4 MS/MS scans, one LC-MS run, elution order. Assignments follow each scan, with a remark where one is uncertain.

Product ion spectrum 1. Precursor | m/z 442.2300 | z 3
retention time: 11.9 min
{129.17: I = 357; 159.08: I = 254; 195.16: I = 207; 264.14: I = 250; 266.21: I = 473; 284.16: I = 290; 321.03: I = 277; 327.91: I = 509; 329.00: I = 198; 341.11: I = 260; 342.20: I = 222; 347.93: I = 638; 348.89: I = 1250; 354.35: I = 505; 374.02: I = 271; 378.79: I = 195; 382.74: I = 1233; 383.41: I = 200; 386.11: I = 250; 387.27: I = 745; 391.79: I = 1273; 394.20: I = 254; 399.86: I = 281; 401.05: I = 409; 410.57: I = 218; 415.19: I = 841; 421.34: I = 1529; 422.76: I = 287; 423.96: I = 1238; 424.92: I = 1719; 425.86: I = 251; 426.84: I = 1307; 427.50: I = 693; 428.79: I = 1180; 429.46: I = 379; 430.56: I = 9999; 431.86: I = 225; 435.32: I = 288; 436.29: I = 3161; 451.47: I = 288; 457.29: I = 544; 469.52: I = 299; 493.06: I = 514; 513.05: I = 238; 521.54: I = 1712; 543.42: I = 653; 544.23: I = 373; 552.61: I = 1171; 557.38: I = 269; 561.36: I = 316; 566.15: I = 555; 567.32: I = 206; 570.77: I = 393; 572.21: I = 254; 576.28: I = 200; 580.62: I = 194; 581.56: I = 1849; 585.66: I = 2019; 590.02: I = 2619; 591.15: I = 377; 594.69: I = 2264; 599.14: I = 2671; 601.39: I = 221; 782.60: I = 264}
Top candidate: no reliable match

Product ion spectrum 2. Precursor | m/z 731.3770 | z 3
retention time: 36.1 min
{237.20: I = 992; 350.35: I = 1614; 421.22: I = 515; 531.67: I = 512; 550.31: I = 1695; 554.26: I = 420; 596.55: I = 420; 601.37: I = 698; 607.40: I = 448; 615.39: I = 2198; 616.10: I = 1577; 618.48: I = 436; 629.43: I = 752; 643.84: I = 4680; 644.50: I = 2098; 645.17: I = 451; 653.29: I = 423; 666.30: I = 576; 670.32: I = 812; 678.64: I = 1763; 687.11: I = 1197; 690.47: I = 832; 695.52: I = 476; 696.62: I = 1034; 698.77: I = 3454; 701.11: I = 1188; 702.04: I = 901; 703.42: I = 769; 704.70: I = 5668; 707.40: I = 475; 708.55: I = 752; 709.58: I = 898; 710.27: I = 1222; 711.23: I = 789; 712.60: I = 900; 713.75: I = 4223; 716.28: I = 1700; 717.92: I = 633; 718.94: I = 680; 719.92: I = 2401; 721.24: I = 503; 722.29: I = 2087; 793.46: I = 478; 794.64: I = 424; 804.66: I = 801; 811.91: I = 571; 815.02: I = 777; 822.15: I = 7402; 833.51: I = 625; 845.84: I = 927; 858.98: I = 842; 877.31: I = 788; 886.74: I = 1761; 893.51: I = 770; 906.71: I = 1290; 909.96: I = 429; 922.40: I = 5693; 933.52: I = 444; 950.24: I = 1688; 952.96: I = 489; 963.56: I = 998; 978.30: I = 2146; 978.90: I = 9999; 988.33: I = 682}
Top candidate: no reliable match

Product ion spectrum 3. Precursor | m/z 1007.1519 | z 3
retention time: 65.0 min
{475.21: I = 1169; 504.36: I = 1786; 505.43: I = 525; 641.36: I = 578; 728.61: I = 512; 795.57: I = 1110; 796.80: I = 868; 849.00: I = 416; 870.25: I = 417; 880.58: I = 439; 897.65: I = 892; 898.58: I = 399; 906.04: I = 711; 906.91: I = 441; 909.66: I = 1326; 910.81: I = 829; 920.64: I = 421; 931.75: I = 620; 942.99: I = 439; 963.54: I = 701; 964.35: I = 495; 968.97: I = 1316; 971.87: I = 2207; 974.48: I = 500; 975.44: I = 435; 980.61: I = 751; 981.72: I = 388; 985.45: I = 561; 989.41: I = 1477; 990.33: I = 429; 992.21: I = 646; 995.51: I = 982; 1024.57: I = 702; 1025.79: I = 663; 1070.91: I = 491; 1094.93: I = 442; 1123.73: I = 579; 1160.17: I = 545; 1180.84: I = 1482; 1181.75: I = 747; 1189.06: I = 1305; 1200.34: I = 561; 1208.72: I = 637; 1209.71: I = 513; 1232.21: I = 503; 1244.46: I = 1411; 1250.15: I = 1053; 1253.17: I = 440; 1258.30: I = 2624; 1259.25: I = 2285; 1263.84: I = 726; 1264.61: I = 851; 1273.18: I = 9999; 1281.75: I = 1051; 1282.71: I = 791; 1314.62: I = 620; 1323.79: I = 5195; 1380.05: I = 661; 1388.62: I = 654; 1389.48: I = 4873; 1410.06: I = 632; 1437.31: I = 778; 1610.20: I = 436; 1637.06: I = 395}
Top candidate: NKMTPSGYTLDQ(deam)C(cam)IQTGVDNPGHPFIK (confidence 45%); alternatively NKMTPSGYTLDQC(cam)IQ(deam)TGVDNPGHPFIK (confidence 20%); alternatively NKMTPSGYTLDQC(cam)IQTGVDNPGHPFIK at M+1 (confidence 5%)
Assigned peaks (first sequence):
mz,ion
475.21,b(4)
504.36,y(4)
505.43,y(4) isotope
795.57,y(7)
870.25,b(15)^2
897.65,y(16)-18^2
909.66,y(8)
910.81,y(8) isotope
980.61,b(9)
981.72,b(9) isotope
989.41,b(18)-18^2
1024.57,y(9)
1123.73,y(10)
1180.84,y(11)
1181.75,y(11) isotope
1208.72,b(11)
1209.71,b(11) isotope
1263.84,y(12)-18
1273.18,y(23)^2
1281.75,y(12)
1282.71,y(12) isotope
1323.79,y(24)^2
1389.48,y(25)^2
1437.31,b(26)^2

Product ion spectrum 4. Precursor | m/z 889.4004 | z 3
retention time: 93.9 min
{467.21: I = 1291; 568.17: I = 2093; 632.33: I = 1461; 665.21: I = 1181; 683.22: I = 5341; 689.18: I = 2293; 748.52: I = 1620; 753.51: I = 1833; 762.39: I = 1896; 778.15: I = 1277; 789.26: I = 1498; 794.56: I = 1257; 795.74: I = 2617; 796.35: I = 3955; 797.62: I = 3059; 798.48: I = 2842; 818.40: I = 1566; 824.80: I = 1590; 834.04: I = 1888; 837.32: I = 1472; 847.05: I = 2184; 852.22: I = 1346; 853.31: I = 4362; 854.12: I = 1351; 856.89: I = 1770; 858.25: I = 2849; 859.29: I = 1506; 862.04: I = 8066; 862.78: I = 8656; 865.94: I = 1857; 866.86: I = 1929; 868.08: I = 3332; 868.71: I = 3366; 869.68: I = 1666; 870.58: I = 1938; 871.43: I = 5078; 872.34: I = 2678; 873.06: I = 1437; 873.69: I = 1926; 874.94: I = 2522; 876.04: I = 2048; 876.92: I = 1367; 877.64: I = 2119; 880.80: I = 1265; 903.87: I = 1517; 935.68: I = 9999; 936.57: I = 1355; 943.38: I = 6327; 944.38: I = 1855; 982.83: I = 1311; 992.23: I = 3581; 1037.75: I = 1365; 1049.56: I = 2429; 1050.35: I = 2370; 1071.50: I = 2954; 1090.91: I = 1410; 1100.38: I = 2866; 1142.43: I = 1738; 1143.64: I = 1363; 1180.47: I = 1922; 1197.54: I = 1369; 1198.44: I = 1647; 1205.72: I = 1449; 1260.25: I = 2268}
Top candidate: ATAEQLK(cm)TVM(ox)DDFAQFLDTC(cam)C(cam)K (confidence 55%)
Assigned peaks:
mz,ion
467.21,y(3)
568.17,y(4)
665.21,y(5)-18
683.22,y(5)
796.35,y(6)
834.04,y(13)^2
862.78,b(15)^2
935.68,b(16)^2
943.38,y(7)
944.38,y(7) isotope
992.23,b(17)^2
1071.50,y(8)
1142.43,y(9)
1180.47,b(20)^2

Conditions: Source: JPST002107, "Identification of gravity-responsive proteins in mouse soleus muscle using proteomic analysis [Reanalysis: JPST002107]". organism=Mus musculus. Proteins were subjected to digestion with trypsin. Note that the data were acquired on LTQ Orbitrap Elite with CID fragmentation. Fragments were measured at unit resolution, so match them within 0.5 m/z.